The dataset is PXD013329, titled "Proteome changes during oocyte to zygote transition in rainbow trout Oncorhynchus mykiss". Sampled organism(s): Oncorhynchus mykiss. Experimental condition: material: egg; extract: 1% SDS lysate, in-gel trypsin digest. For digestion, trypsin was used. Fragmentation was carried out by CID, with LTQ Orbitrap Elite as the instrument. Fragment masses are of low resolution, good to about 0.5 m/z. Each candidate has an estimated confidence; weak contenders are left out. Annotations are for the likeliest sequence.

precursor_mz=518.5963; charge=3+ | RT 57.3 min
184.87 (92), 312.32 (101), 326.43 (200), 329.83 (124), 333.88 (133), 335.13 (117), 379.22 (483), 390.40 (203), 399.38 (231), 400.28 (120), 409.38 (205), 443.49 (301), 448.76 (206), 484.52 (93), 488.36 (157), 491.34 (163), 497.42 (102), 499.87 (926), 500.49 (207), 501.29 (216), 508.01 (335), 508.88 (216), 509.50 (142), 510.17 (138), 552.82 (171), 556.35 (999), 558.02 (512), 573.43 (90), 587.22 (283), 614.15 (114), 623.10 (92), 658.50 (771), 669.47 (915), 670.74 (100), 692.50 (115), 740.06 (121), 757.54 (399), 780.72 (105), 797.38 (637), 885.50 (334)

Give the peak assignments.
556.35 y(4)
499.87 b(9)^2+
669.47 y(5)
658.50 b(6)
797.38 y(6)
379.22 b(7)^2+
757.54 b(7)
885.50 b(8)
443.49 b(8)^2+
587.22 b(5)
399.38 y(6)^2+
448.76 y(7)^2+
409.38 y(3)
488.36 b(4)
329.83 b(6)^2+
484.52 y(8)^2+
573.43 b(10)^2+

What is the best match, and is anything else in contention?
MVQEVAVQLFM(ox)DK
Posterior probability: 0.99